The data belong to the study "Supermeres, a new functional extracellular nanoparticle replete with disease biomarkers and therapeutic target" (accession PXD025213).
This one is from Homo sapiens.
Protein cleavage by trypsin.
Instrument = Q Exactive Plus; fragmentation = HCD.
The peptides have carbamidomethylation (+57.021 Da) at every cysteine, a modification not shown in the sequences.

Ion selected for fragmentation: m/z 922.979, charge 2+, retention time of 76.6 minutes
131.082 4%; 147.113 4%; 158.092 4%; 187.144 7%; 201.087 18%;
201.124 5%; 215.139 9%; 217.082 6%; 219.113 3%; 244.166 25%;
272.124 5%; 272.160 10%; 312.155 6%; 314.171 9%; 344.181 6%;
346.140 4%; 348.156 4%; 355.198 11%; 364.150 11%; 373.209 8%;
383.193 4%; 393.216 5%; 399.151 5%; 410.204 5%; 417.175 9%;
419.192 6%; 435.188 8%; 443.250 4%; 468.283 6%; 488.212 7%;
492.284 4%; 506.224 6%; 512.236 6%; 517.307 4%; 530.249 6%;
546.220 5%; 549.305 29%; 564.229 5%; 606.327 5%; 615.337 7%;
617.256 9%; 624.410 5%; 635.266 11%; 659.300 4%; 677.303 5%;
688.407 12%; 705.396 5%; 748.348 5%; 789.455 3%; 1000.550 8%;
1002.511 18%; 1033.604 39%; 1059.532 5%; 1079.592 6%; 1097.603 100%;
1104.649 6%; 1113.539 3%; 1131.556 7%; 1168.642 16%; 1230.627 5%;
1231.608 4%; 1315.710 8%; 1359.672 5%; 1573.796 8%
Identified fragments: 147.11 = y1 +K; 393.22 = y3 +M(ox)V; 492.28 = y4 +V; 688.41 = y6 +PV; 789.46 = y7 +T; 1000.55 = y9 +PN; 1097.60 = y10 +P; 549.31 = y10++; 1168.64 = y11 +A; 1315.71 = y12 +F; 201.09 = b2 +AE; 314.17 = b3 +I; 530.25 = b5 +SE; 748.35 = b7 +FA; 624.41 = y6-CH4SO; 443.25 = y8-H2O++; 1033.60 = y10-CH4SO; 1079.59 = y10-H2O; 517.31 = y10-CH4SO++; 1104.65 = y11-CH4SO; 383.19 = b4-H2O; 512.24 = b5-H2O; 659.30 = b6-H2O; 201.12 = internal IS; 217.08 = internal SE; 219.11 = internal FA; 346.14 = internal SEF-H2O; 348.16 = internal EFA; 364.15 = internal SEF; 410.20 = internal PPNT; 435.19 = internal SEFA; 606.33 = internal PPNTPV
Sequence: AEISEFAPPNTPVVM(ox)VK
Estimated probability: 0.99
Elemental formula: C83H133N19O26S
Calculated monoisotopic mass: 1843.9390 Da
Matched intensity: 60%
Cleavages seen: 11 of 16
Protein match: Protocadherin Fat 1 (FAT1, Q14517)
Location: 374-390
Taxon: Homo sapiens
Precursor neutral mass: 1843.943 Da